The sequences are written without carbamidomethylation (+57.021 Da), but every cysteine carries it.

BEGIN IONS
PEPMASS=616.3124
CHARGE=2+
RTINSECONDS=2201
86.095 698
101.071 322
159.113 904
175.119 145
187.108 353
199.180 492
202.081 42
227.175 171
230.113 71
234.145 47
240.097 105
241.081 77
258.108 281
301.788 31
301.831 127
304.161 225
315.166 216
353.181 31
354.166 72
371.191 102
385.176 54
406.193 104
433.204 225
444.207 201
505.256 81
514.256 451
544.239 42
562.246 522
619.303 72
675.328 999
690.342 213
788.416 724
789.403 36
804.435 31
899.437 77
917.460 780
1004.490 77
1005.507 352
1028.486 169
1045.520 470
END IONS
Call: SVQEIIEEER [99%]
Molecular formula: C51H86N14O21
Precursor error: +0.9 ppm
Intensity explained: 85%
Source protein: Anthranilate synthase (SMACR_08688, A0A8S8ZG58)
Position in protein: 557-566
Ions assigned:
* 675.328 = y5
* 159.113 = a2
* 917.460 = y7
* 788.416 = y6
* 86.095 = imm. L/I
* 562.246 = y4
* 199.180 = int II-CO
* 1045.520 = y8
* 514.256 = y8-H2O²⁺
* 187.108 = b2
* 101.071 = imm. Q
* 258.108 = int QE
* 304.161 = y2
* 433.204 = y3
* 315.166 = b3
* 444.207 = b4
* 227.175 = int II
* 1028.486 = y8-NH3
* 175.119 = y1
* 240.097 = int QE-H2O
* 371.191 = int QEI
* 230.113 = int QE-CO
* 544.239 = y4-H2O
* 353.181 = int QEI-H2O

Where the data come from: The sample comes from Sordaria macrospora. Sample details: strain: R19027 (wild type); genotype: wild type; genome: PRJNA391581; material: mycelium; time: 7 days; medium: BMM liquid medium; method: trypsin digestion, pH 8. enzyme=trypsin.